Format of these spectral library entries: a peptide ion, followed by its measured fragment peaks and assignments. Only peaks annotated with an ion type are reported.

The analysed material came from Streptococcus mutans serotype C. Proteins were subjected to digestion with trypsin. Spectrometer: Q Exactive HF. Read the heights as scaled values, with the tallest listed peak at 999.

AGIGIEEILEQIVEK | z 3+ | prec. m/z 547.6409
[147.113, 391] y1
[243.134, 233] int(IE)
[258.108, 204] int(EQ)
[258.145, 205] y2-H2O
[259.093, 250] int(EE)
[276.155, 342] y2
[371.193, 374] int(LEQ)
[375.223, 821] y3
[484.278, 223] int(ILEQ)
[616.367, 252] y5
[670.339, 668] b7
[745.407, 999] y6
[858.484, 758] y7
P(correct): 99%

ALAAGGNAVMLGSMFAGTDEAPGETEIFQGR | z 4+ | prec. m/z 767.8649
[217.081, 43] int(TD)
[226.119, 29] int(APG)
[231.096, 45] int(ET)
[232.140, 85] y2
[245.076, 41] int(DE)
[256.164, 115] b3
[274.103, 29] int(GTD)
[284.124, 147] int(PGE)
[316.112, 77] int(DEA)
[327.201, 46] b4
[345.139, 30] int(AGTD)
[360.197, 96] y3
[507.266, 352] y4
[514.212, 37] int(PGETE)
[558.275, 81] y10-H2O^2+
[567.284, 260] y10^2+
[609.298, 45] b8-NH3
[620.350, 322] y5
[626.323, 86] b8
[708.366, 46] b9-NH3
[725.393, 174] b9
[839.411, 33] b10-NH3
[850.438, 269] y7
[856.435, 168] b10
[969.511, 32] b11
[979.480, 91] y8
[1036.506, 230] y9
[1095.556, 104] b13-H2O
[1096.538, 50] b13-NH3
[1113.555, 31] b13
[1115.543, 113] y10-H2O
[1116.529, 80] y10-NH3
[1133.554, 999] y10
[1204.584, 131] y11
[1606.716, 34] y15
P(correct): 99%